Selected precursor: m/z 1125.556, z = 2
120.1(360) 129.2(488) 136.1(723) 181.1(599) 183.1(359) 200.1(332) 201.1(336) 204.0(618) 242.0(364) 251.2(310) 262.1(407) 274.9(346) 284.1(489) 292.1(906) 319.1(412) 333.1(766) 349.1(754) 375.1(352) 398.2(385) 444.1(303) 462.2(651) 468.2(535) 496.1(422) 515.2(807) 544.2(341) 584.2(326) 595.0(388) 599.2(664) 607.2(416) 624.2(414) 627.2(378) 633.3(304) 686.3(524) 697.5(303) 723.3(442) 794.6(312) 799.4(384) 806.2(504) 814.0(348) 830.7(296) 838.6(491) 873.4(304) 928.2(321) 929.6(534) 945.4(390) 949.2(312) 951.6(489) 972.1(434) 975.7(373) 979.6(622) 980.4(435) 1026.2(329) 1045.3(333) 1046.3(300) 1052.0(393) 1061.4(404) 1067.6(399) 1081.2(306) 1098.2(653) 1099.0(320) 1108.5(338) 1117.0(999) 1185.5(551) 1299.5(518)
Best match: YQGFQVDINSGLELSHSLDK
Posterior probability: 0.99
Elemental formula: C99H152N26O34
Theoretical neutral mass: 2249.0964 Da
Precursor neutral mass: 2249.097 Da
Ion assignments:
120.1(360) [immonium F] 129.2(488) [?] 136.1(723) [?] 181.1(599) [?] 183.1(359) [?] 200.1(332) [?] 201.1(336) [?] 204.0(618) [?] 242.0(364) [?] 251.2(310) [?] 262.1(407) [y2] 274.9(346) [?] 284.1(489) [?] 292.1(906) [b2] 319.1(412) [?] 333.1(766) [?] 349.1(754) [b3] 375.1(352) [y3] 398.2(385) [?] 444.1(303) [?] 462.2(651) [y4] 468.2(535) [?] 496.1(422) [b4] 515.2(807) [?] 544.2(341) [?] 584.2(326) [?] 595.0(388) [?] 599.2(664) [y5] 607.2(416) [b5-NH3] 624.2(414) [b5] 627.2(378) [?] 633.3(304) [?] 686.3(524) [y6] 697.5(303) [?] 723.3(442) [b6] 794.6(312) [?] 799.4(384) [y7] 806.2(504) [?] 814.0(348) [y15 2+] 830.7(296) [?] 838.6(491) [?] 873.4(304) [?] 928.2(321) [?] 929.6(534) [?] 945.4(390) [?] 949.2(312) [?] 951.6(489) [y17 2+ or b8] 972.1(434) [?] 975.7(373) [?] 979.6(622) [?] 980.4(435) [?] 1026.2(329) [?] 1045.3(333) [?] 1046.3(300) [?] 1052.0(393) [?] 1061.4(404) [?] 1067.6(399) [?] 1081.2(306) [?] 1098.2(653) [?] 1099.0(320) [?] 1108.5(338) [?] 1117.0(999) [?] 1185.5(551) [y11] 1299.5(518) [y12]

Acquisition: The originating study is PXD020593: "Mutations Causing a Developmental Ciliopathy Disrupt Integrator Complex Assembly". The study covers Drosophila melanogaster and Homo sapiens. Recorded for this sample: strain: S2. The protease used was trypsin. Acquired on Orbitrap Fusion. Fragment m/z values are accurate only to about 0.5.